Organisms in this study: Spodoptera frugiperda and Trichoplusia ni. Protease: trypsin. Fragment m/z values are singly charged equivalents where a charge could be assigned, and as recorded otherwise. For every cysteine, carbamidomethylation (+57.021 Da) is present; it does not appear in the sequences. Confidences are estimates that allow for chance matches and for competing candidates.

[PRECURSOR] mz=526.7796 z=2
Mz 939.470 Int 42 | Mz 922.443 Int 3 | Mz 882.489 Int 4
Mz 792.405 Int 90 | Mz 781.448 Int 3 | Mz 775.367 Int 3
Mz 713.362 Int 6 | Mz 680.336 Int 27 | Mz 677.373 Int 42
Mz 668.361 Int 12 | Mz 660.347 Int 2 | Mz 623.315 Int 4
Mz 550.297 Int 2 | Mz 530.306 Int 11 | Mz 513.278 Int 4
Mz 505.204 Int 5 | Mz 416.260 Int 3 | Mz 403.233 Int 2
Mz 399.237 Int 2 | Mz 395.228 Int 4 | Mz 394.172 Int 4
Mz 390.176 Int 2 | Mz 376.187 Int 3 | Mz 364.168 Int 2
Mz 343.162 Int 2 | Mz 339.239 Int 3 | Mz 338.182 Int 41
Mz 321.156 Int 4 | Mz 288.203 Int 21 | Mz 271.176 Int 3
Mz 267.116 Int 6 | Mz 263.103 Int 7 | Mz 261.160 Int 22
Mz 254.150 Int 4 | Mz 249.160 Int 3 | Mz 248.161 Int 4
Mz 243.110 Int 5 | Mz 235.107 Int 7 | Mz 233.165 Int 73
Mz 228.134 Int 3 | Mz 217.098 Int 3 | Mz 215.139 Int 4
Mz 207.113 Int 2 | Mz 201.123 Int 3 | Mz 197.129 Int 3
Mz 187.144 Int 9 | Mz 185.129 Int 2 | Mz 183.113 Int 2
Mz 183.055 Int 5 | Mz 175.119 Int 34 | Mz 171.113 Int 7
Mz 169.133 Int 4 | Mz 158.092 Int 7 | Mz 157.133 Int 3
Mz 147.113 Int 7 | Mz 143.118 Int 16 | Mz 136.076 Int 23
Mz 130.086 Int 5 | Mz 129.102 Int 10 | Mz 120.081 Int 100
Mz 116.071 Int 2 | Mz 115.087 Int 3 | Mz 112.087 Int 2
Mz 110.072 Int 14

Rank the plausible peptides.
IFDFNQIR, almost certain, 99%

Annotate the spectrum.
112.087 is immonium R-17, 120.081 is immonium F, 158.092 is y1-17, 175.119 is y1, 233.165 is a2, 235.107 is FD-28 internal, 243.110 is NQ internal, 261.160 is b2, 263.103 is FD internal, 271.176 is y2-17, 288.203 is y2, 376.187 is b3, 390.176 is FNQ internal, 399.237 is y3-17, 416.260 is y3, 505.204 is DFNQ internal, 513.278 is y4-17, 530.306 is y4, 660.347 is y5-17, 677.373 is y5, 775.367 is y6-17, 792.405 is y6, 922.443 is y7-17, 939.470 is y7

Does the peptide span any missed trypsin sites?
It has none.

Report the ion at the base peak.
m/z 120.081 represents immonium F, namely the immonium ion of phenylalanine.

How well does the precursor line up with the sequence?
Calculation gives m/z 526.7798, hence an error of -0.4 ppm.